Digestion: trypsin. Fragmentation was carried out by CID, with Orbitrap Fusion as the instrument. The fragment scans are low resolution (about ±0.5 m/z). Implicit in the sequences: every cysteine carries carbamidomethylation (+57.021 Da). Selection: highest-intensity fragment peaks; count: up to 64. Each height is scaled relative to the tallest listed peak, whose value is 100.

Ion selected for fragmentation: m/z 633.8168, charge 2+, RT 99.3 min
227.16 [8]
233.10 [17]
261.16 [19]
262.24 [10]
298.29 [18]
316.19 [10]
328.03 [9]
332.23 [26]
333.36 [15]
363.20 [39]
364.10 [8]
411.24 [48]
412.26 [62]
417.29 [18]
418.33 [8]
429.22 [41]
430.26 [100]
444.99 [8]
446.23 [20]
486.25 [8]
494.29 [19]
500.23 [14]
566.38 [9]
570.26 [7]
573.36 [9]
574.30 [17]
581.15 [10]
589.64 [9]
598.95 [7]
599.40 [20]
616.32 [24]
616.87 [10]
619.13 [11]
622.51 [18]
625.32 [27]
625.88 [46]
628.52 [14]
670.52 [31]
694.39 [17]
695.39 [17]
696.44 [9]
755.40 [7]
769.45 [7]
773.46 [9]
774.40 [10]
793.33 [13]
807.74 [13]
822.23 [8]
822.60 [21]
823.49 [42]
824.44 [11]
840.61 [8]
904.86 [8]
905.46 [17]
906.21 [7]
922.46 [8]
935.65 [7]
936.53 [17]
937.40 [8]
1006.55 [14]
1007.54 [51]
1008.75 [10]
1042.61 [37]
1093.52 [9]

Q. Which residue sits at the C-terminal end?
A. Arginine (R).

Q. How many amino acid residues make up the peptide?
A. Residues: 11.

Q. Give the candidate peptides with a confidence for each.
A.
  LFALQEAMGMR (0.99)

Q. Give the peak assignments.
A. [(363.20, "y3"), (494.29, "y4"), (694.39, "y6"), (935.65, "y8"), (1006.55, "y9"), (261.16, "b2"), (332.23, "b3"), (573.36, "b5"), (773.46, "b7"), (755.40, "b7-H2O"), (417.29, "a4"), (364.10, "y3 13C")]